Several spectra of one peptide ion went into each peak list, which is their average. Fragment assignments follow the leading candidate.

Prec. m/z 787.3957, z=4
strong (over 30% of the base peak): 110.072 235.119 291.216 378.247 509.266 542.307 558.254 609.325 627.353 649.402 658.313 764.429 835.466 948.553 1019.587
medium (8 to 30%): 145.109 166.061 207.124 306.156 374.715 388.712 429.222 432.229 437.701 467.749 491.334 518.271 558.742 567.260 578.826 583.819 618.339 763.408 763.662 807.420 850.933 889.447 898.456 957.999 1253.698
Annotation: 291.216 -> y1 +K[+144.1021], 378.247 -> y2 +S, 491.334 -> y3 +L, 649.402 -> y5 +SA, 764.429 -> y6 +D, 835.466 -> y7 +A, 948.553 -> y8 +L, 1019.587 -> y9 +A, 578.826 -> y10^2+ +H, 1253.698 -> y11 +P, 627.353 -> y11^2+, 807.420 -> y15^2+, 850.933 -> y16^2+ +S, 957.999 -> y18^2+ +TL, 437.701 -> b6^2+, 567.260 -> b9^2+ +SAT, 429.222 -> b3-98, 542.307 -> b4-98, 388.712 -> b6-98^2+, 432.229 -> b7-98^2+, 467.749 -> b8-98^2+, 518.271 -> b9-98^2+, 558.254 -> b9-18^2+, 558.742 -> b9-17^2+, 658.313 -> b11-18^2+, 898.456 -> b17-98^2+, 207.124 -> internal PH-28, 235.119 -> internal PH, 306.156 -> internal PHA, 110.072 -> imm. H, 145.109 -> cleaved tag
Sequence: [+144.1021]-S[+79.9663]QSLPHSATVTLSGTSDPHALADSALSK[+144.1021]
ID confidence: 50%
Could also be: [+144.1021]-SQS[+79.9663]LPHSATVTLSGTSDPHALADSALSK[+144.1021], 50%
The site of the modification is ambiguous.
Species: Mus musculus

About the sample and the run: Biological source: Mus musculus. The data were collected using HCD fragmentation.